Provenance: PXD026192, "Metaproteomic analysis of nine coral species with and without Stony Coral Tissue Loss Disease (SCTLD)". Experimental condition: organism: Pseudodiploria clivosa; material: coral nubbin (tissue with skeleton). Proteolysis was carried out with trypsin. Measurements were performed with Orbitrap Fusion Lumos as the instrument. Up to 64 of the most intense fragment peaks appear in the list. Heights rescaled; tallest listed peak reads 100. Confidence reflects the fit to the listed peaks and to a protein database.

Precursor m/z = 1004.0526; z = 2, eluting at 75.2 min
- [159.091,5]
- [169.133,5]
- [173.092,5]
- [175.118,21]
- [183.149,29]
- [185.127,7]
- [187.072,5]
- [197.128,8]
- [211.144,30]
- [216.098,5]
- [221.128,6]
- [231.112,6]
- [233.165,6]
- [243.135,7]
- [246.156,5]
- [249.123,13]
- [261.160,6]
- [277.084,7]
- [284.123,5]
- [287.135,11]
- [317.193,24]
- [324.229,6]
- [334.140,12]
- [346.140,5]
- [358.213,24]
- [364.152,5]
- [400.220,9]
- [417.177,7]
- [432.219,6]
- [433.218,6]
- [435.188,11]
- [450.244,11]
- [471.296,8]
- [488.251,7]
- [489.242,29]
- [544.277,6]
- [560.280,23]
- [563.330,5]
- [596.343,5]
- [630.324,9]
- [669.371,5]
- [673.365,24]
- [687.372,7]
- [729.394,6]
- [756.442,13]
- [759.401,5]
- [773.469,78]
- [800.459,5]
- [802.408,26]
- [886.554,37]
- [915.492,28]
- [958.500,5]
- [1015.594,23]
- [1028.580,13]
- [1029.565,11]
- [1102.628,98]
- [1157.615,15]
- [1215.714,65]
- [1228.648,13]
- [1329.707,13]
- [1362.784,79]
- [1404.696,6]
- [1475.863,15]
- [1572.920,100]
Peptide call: ADFTPIFLSEIPLLFQR
Probability: 0.99
Formula: C97H147N21O25
Theoretical neutral mass: 2006.0877 Da
Mass error: +1.5 ppm
Matched intensity: 68%
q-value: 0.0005
Observed mass: 2006.091 Da
Order not fixed by the main ion series: A1-D2, P12-L13, F15-Q16
Ions assigned:
- [159.091,5] n/a
- [169.133,5] n/a
- [173.092,5] n/a
- [175.118,21] y1+
- [183.149,29] int. PI-CO
- [185.127,7] n/a
- [187.072,5] b2+
- [197.128,8] n/a
- [211.144,30] int. PI
- [216.098,5] n/a
- [221.128,6] int. FT-CO
- [231.112,6] int. FT-H2O
- [233.165,6] int. IF-CO
- [243.135,7] int. EI
- [246.156,5] n/a
- [249.123,13] int. FT
- [261.160,6] int. IF
- [277.084,7] n/a
- [284.123,5] n/a
- [287.135,11] n/a
- [317.193,24] n/a
- [324.229,6] int. IPL
- [334.140,12] b3+
- [346.140,5] int. DFT-H2O
- [358.213,24] int. PIF
- [364.152,5] int. DFT
- [400.220,9] n/a
- [417.177,7] b4-H2O+
- [432.219,6] n/a
- [433.218,6] y3-NH3+
- [435.188,11] b4+
- [450.244,11] y3+
- [471.296,8] int. PIFL
- [488.251,7] n/a
- [489.242,29] n/a
- [544.277,6] n/a
- [560.280,23] n/a
- [563.330,5] y4+
- [596.343,5] n/a
- [630.324,9] n/a
- [669.371,5] n/a
- [673.365,24] n/a
- [687.372,7] int. PIFLSE
- [729.394,6] n/a
- [756.442,13] y6-NH3+
- [759.401,5] n/a
- [773.469,78] y6+
- [800.459,5] n/a
- [802.408,26] n/a
- [886.554,37] y7+
- [915.492,28] n/a
- [958.500,5] n/a
- [1015.594,23] y8+
- [1028.580,13] n/a
- [1029.565,11] n/a
- [1102.628,98] y9+
- [1157.615,15] n/a
- [1215.714,65] y10+
- [1228.648,13] n/a
- [1329.707,13] n/a
- [1362.784,79] y11+
- [1404.696,6] n/a
- [1475.863,15] y12+
- [1572.920,100] y13+